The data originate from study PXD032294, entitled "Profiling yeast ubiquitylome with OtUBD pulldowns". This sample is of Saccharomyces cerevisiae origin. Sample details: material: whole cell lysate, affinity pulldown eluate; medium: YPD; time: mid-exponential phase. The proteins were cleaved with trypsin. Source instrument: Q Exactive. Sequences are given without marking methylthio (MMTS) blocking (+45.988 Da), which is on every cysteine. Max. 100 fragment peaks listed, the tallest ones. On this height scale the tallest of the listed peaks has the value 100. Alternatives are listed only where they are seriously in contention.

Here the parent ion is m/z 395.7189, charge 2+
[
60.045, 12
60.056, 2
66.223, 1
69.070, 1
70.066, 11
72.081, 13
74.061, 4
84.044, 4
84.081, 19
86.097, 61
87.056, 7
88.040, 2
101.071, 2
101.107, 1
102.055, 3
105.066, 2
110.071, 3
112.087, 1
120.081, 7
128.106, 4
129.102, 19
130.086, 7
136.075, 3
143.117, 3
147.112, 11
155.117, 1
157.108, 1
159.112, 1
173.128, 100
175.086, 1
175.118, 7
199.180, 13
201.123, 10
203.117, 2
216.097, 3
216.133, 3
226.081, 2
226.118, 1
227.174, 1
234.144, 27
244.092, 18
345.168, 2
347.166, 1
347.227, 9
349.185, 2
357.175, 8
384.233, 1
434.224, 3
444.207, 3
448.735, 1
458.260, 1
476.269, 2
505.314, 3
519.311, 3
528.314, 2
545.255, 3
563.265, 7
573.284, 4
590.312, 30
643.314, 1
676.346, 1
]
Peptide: SINEISK
Est. probability: 0.98
Could also be: none
Elemental formula: C33H59N9O13
Calculated mass: 789.4232 Da
Matched intensity: 75%
Order not shown by the fragments: S1-I2
Assigned peaks:
147.112 → y1+
234.144 → y2+
347.227 → y3+
476.269 → y4+
590.312 → y5+
201.123 → b2+
444.207 → b4+
129.102 → y1-H2O+
130.086 → y1-NH3+
216.133 → y2-H2O+
458.260 → y4-H2O+
573.284 → y5-NH3+
60.045 → a1+
173.128 → a2+
216.097 → internal NE-CO
226.081 → internal NE-H2O
244.092 → internal NE
357.175 → internal INE
84.044 → E-H2O immonium
84.081 → K-NH3 immonium
86.097 → L/I immonium
87.056 → N immonium
101.107 → K immonium
102.055 → E immonium